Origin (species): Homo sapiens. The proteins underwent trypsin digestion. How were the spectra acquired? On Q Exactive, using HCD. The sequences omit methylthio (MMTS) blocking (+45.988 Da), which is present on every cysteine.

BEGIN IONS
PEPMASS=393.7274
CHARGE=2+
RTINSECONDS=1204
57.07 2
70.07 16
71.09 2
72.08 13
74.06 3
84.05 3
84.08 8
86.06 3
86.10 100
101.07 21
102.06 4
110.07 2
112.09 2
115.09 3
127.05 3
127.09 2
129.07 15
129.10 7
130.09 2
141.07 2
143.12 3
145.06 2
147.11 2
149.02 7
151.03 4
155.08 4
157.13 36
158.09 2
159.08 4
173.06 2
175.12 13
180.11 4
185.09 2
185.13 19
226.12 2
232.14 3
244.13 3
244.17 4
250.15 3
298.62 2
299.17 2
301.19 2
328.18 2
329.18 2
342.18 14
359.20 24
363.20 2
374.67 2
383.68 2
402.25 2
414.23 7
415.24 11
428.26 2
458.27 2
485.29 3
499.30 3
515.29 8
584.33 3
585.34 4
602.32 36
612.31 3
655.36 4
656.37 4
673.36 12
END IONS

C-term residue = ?
R = arginine.

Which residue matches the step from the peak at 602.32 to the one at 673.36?
A residue mass of 71.04, that of alanine (A), matches the observed gap of 71.04.

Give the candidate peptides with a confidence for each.
LASGVPSR [99%]

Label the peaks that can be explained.
175.12 y1, 359.20 y3, 458.27 y4, 515.29 y5, 602.32 y6, 673.36 y7, 185.13 b2, 329.18 b4, 158.09 y1-17, 342.18 y3-17, 655.36 y7-18, 328.18 y7-18(2+), 157.13 a2, 244.17 a3, 301.19 a4, 127.05 int SG-18, 141.07 int AS-18, 145.06 int SG, 159.08 int AS, 185.09 int PS, 226.12 int SGV-18, 244.13 int SGV, 70.07 imm(P), 72.08 imm(V), 86.10 imm(L/I), 112.09 imm(R-17)

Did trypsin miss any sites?
Zero missed sites.

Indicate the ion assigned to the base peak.
The m/z 86.10 peak is imm(L/I), meaning the immonium ion of leucine or isoleucine.

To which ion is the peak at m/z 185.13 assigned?
m/z 185.13, ion b2, the first 2 residues (LA), charge 1+.

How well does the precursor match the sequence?
The error is +0.9 ppm relative to the theoretical m/z of 393.7271.